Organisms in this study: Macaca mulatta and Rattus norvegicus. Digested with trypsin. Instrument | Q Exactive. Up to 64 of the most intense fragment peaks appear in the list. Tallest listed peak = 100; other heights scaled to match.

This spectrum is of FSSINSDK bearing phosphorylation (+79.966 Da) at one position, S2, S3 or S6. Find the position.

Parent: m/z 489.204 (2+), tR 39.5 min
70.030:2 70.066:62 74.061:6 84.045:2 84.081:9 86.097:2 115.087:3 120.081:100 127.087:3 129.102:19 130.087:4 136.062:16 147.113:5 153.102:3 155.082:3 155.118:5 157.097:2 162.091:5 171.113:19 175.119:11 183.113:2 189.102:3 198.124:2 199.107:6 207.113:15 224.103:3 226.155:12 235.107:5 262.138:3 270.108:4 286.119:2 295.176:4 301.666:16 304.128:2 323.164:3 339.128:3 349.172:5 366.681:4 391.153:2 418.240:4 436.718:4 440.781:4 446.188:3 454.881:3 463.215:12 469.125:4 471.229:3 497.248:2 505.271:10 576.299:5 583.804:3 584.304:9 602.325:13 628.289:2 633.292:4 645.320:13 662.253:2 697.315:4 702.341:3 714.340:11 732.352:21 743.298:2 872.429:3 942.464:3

Supporting ion data: b(2) at 235.107 and y(6) at 743.298. Fit: S3, not S2. y(3) at 349.172, y(4) at 463.215 and y(5) at 576.299 will fit S3 but will not fit S6. Localized to S3: FSS(ph)INSDK.

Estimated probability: 99%
Assignments: 84.081 immonium K-NH3 | 86.097 immonium L/I | 120.081 immonium F | 129.102 y(1)-H2O | 130.087 y(1)-NH3 | 147.113 y(1) | 207.113 a(2) | 235.107 b(2) | 262.138 y(2) | 304.128 b(3)-H3PO4 | 323.164 y(6)-H3PO4^2 | 349.172 y(3) | 366.681 y(7)-H3PO4^2 | 446.188 y(4)-NH3 | 463.215 y(4) | 576.299 y(5) | 645.320 y(6)-H3PO4 | 732.352 y(7)-H3PO4 | 743.298 y(6)